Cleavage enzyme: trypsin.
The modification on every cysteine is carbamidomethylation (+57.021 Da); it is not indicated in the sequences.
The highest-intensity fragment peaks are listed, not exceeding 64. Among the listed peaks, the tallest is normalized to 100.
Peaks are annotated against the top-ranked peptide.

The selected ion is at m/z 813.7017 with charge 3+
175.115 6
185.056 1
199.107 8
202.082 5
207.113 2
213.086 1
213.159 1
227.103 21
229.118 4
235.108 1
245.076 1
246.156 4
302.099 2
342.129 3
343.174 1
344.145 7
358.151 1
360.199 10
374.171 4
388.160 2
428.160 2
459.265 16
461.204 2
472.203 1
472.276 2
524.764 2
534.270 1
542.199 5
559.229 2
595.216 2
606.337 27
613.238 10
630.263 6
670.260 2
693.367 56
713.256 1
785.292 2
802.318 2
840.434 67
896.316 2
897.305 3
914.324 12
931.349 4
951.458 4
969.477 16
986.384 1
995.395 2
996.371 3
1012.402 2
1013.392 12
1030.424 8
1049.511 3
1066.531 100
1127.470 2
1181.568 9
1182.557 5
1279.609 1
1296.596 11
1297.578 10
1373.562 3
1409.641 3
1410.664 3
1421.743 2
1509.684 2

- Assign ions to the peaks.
  185.056 [b2-NH3], 199.107 [internal-PE-CO], 202.082 [b2], 207.113 [internal-FS-CO], 213.086 [internal-DP], 213.159 [internal-VL], 227.103 [internal-PE], 229.118 [internal-EV], 235.108 [internal-FS], 245.076 [internal-DE], 246.156 [y2], 302.099 [internal-GDE], 342.129 [internal-DPE], 343.174 [y3-NH3], 344.145 [internal-DEV], 358.151 [internal-NWG], 360.199 [y3], 374.171 [internal-PEF], 388.160 [b3], 428.160 [b4-NH3], 459.265 [y4], 461.204 [internal-PEFS], 524.764 [y9-H2O 2+], 542.199 [b5-NH3], 559.229 [b5], 606.337 [y5], 613.238 [b6-NH3], 630.263 [b6], 670.260 [b7-NH3], 693.367 [y6], 785.292 [b8-NH3], 802.318 [b8], 840.434 [y7], 914.324 [b9-NH3], 931.349 [b9], 951.458 [y8-H2O], 969.477 [y8], 1012.402 [b10-H2O], 1013.392 [b10-NH3], 1030.424 [b10], 1049.511 [y9-NH3], 1066.531 [y9], 1181.568 [y10], 1296.596 [y11], 1373.562 [b13]

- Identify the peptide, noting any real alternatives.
  SNWGNAGDEVLDDPEFSFVNAR
Estimated confidence: 0.99
Alternative assignments: -

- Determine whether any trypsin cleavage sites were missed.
  No site was missed.

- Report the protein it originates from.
  Hyaluronan/mRNA-binding protein domain-containing protein (SMACR_05573, A0A8S8ZAA4), residues 52 to 73.